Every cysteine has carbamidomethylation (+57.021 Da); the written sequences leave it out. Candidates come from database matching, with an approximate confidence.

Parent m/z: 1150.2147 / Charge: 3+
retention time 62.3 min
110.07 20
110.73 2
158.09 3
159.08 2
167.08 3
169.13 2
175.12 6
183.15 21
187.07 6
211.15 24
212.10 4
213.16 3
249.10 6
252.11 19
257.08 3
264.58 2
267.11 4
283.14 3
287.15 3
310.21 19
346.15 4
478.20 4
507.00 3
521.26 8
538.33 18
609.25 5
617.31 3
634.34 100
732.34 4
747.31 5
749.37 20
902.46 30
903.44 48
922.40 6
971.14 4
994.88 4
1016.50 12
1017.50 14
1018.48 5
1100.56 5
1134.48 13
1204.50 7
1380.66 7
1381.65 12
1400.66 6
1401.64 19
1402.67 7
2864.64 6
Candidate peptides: {"DADSTEFRPNAPVPLVIDMPEHNPGN[Deamidated]LGGTMR": "80%", "DADSTEFRPN[Deamidated]APVPLVIDMPEHNPGNLGGTMR": "5%"}
These differ only in where the modification sits.
Protein's organism: Homo sapiens
Precursor neutral mass: 3447.622 Da
Peak annotations (top candidate): 110.07: imm H; 158.09: y1-17; 159.08: a2; 175.12: y1; 183.15: internal PL-28; 187.07: b2; 211.15: internal PL; 212.10: internal PN; 213.16: internal LV; 249.10: internal EH-18; 252.11: internal HN; 267.11: internal EH; 283.14: internal PNA; 310.21: internal VPL; 521.26: y5; 538.33: internal PLVID; 617.31: y6-17; 634.34: y6; 732.34: y7-17; 749.37: y7; 903.44: y9; 922.40: b8; 1016.50: y19-17^2; 1017.50: y10; 1400.66: b13

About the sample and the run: Species sampled: Homo sapiens. Proteolysis was carried out with trypsin. How were the ions fragmented? By HCD.